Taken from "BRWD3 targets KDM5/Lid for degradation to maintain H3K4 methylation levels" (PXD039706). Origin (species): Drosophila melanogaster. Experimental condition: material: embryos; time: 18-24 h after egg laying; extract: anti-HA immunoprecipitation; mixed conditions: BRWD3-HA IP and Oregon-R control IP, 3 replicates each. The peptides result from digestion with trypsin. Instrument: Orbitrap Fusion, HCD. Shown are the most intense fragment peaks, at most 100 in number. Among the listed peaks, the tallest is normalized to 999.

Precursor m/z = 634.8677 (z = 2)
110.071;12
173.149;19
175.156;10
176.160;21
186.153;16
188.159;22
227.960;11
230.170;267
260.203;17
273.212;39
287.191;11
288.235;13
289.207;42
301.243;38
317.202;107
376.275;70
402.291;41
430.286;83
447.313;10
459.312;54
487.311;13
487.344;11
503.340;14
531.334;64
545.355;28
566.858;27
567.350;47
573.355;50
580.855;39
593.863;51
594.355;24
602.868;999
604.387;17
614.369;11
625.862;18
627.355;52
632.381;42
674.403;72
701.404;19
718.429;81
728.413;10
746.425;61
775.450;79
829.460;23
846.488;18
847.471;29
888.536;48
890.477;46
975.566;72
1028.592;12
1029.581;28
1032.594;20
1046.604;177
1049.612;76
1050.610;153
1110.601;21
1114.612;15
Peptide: [+229.1629]-SLTTNM[+15.9949]K[+229.1629], 0.99
PTMs: a TMT 6/10/11-plex tag on the N-terminus, oxidation on M6 and a TMT 6/10/11-plex tag on K7 | Precursor error: -0.3 ppm | Intensity explained: 65% | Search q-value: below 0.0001
Assigned peaks: whole tag (230.170), a1 (289.207), b1 (317.202), y1 (376.275), a2 (402.291), b2 (430.286), y2-CH4SO (459.312), a3 (503.340), b3 (531.334), y3-CH4SO (573.355), precursor-CH4SO++ (602.868), a4 (604.387), b4-H2O (614.369), precursor-H2O++ (625.862), b4 (632.381), y4-CH4SO (674.403), a5 (718.429), b5-H2O (728.413), b5 (746.425), y5-CH4SO (775.450), b6-CH4SO (829.460), y6-CH4SO (888.536)